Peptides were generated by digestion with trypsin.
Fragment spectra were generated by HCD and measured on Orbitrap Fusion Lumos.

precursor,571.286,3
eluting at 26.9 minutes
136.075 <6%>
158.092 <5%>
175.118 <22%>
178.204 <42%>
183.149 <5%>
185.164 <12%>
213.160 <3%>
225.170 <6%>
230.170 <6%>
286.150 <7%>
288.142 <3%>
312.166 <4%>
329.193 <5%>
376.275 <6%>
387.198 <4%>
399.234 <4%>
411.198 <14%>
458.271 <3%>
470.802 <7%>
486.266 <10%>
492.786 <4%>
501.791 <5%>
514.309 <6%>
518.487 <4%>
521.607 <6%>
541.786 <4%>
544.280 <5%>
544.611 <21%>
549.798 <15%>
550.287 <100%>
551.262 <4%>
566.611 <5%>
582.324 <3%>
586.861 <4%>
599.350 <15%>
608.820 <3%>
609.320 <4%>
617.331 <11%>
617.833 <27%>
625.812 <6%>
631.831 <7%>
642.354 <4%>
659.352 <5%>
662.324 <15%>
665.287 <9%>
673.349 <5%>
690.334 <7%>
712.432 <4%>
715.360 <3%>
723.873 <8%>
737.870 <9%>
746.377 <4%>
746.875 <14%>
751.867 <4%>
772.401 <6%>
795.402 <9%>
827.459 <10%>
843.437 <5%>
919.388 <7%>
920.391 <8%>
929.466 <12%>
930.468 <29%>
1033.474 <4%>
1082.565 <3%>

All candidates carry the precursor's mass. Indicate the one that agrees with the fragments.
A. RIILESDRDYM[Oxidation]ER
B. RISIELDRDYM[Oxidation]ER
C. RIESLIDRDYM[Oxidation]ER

Candidate C. Ion matches (b and y): 5 for A, 5 for B and 7 for C.

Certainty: 99%
Interpreted peaks:
- 136.075: Imm-Y
- 158.092: y1-NH3
- 175.118: y1
- 286.150: y2-H2O
- 387.198: y3-CH4SO
- 399.234: b3
- 458.271: a4
- 486.266: b4
- 549.798: b9²⁺
- 582.324: b5-NH3
- 599.350: b5
- 665.287: y5-CH4SO
- 712.432: b6
- 827.459: b7